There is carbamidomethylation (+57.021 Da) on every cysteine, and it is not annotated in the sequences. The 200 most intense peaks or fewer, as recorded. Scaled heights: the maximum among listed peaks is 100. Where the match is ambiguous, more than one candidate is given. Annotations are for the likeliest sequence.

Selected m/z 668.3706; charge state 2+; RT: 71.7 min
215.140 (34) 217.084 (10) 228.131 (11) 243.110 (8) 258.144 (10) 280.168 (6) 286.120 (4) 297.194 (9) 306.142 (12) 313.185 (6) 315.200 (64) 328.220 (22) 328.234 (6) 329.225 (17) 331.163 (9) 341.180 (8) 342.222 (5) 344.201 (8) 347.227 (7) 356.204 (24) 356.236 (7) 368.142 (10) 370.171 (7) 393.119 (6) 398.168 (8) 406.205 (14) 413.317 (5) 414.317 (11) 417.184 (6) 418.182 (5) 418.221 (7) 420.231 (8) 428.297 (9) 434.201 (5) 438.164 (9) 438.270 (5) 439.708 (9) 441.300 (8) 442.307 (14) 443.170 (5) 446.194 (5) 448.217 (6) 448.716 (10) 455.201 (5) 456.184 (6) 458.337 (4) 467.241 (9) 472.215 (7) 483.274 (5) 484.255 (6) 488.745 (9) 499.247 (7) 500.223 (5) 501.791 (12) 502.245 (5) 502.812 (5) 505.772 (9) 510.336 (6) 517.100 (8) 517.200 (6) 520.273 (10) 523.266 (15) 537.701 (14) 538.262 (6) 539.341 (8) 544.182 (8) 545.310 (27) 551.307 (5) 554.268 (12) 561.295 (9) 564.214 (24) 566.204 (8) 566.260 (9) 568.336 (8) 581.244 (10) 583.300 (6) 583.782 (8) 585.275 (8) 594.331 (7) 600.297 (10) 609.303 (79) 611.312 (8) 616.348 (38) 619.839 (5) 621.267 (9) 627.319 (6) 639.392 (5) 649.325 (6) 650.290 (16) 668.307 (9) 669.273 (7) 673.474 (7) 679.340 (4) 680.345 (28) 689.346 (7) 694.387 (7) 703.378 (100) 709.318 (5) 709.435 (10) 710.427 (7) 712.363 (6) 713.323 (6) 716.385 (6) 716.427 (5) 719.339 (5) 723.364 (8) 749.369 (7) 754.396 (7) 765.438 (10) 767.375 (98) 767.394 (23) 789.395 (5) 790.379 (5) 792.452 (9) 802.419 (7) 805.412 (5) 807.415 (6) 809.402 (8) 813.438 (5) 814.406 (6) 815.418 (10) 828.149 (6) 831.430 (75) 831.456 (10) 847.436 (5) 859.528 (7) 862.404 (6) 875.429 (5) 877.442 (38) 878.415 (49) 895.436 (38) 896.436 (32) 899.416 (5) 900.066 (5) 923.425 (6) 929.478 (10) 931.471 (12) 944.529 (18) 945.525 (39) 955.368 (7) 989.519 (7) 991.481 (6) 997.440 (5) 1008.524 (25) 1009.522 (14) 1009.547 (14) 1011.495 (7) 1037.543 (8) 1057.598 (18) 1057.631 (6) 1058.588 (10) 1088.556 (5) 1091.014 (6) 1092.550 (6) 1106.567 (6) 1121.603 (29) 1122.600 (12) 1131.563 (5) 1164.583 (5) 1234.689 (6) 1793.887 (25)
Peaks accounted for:
- y(3), 315.200
- y(5), 609.303
- y(6), 680.345
- y(7), 767.375
- y(8), 895.436
- y(8)(2+), 448.217
- y(9), 1008.524
- y(10), 1121.603
- y(10)(2+), 561.295
- y(11), 1234.689
- b(2), 215.140
- b(3), 328.220
- b(4), 441.300
- y(3)-H2O, 297.194
- y(5)-CH4SO, 545.310
- y(6)-CH4SO, 616.348
- y(7)-CH4SO, 703.378
- y(7)-H2O, 749.369
- y(8)-CH4SO, 831.430
- y(8)-NH3, 878.415
- y(8)-NH3(2+), 439.708
- y(9)-NH3, 991.481
- y(10)-CH4SO, 1057.598
- b(7)-H2O, 709.435
- internal-SAF, 306.142
- internal-QSAF, 434.201
- y(8)+i, 896.436
- y(9)+i, 1009.522
- y(10)+i, 1122.600
Best candidate: TILLQSAFM(ox)PAK, 99%
PTMs: oxidation on M9
Elemental formula: C61H102N14O17S
Precursor mass error: -0.1 ppm
Explained intensity: 44%
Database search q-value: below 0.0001
Source protein: Decaprenyl-diphosphate synthase subunit 2 (dlp1, O13851)
Location: 200-211
Species: Schizosaccharomyces pombe
Measured neutral mass: 1334.727 Da
Order not fixed by the main ion series: F8-M9, P10-K12

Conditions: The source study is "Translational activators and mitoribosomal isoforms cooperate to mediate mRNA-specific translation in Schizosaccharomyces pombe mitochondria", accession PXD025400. The origin of the sample is Schizosaccharomyces pombe 927. Recorded for this sample: material: mitochondria; extract: anti-cMyc immunoprecipitate. The proteins had been digested by trypsin. The instrument in this experiment was timsTOF Pro.